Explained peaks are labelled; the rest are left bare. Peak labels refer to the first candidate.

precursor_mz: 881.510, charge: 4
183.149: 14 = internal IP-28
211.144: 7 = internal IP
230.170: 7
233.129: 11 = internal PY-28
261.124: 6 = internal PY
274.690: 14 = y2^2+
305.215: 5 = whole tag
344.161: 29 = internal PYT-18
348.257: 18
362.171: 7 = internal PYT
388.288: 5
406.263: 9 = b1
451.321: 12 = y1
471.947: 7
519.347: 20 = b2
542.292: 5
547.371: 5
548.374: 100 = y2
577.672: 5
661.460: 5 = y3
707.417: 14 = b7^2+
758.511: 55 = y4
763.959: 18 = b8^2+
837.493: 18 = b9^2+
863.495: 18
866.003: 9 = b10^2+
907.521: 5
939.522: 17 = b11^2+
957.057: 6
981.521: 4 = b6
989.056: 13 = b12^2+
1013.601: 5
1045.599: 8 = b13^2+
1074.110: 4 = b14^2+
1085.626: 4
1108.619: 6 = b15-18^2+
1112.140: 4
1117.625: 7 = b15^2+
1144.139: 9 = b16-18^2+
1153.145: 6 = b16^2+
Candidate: (+304.21)-TIPYSDK(+304.21)LFGM(+15.99)VLGSAPYTVPLPK(+304.21)
Conf.: secure, 99%
Theoretical neutral mass: 3522.0029 Da
Share of listed intensity explained: 82%
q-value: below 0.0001
Source protein: MICOS complex subunit Mic60 (Immt, Q8CAQ8)
Species: Mus musculus
Observed mass: 3522.011 Da
Order not fixed by the main ion series: P3-D6, P17-V20

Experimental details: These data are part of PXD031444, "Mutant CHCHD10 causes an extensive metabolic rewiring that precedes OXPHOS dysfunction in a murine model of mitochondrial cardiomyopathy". Sample organism: Mus musculus. Conditions of this sample: material: heart. Proteolysis: trypsin. Mass spectrometer Orbitrap Fusion Lumos, fragmentation HCD.